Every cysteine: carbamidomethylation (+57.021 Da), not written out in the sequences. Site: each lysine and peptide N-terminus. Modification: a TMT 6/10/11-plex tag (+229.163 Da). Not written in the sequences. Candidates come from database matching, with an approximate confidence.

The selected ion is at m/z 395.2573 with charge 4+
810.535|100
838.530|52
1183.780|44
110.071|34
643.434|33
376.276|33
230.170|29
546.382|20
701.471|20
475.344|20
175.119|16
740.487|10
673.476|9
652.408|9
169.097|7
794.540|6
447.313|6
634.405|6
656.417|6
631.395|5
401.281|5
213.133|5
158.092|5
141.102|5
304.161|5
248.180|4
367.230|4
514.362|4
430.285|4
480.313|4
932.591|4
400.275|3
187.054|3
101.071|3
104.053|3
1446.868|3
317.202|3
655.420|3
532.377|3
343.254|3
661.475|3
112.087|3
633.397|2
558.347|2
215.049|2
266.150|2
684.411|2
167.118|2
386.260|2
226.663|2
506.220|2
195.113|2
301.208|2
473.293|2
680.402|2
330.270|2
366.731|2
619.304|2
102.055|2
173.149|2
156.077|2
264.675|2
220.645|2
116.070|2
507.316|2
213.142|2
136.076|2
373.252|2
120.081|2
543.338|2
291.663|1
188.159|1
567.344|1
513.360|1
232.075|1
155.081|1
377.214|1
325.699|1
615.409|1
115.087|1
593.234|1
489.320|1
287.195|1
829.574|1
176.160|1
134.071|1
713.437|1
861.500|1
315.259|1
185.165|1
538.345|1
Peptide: KGGHPPAVK
Est. probability: 99%
Modifications: only the fixed ones
Bond coverage: 6 of 8
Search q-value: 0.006
Observed mass: 1577.000 Da
Fragment ions: 376.276 (y1), 475.344 (y2), 546.382 (y3), 643.434 (y4), 740.487 (y5), 701.471 (b3), 838.530 (b4), 543.338 (b7-H2O^2+), 673.476 (a3), 810.535 (a4), 266.150 (PPA internal), 110.071 (immonium H), 230.170 (whole tag)

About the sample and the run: Sample from Homo sapiens. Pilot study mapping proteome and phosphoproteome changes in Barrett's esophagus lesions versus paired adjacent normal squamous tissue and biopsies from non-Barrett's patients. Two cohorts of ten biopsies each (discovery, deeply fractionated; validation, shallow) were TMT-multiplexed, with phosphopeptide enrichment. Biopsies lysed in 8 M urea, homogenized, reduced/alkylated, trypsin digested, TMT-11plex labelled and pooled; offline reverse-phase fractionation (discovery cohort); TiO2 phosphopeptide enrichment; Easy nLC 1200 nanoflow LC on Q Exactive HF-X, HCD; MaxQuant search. Sample details: material: esophageal biopsy; multiplexed: Barrett's esophagus, paired adjacent normal and non-Barrett's control biopsies. Peptides were produced with trypsin as the protease. The mass spectrometer was Q Exactive HF-X. Fragment peaks have been charge-reduced to 1+ wherever their charge could be determined.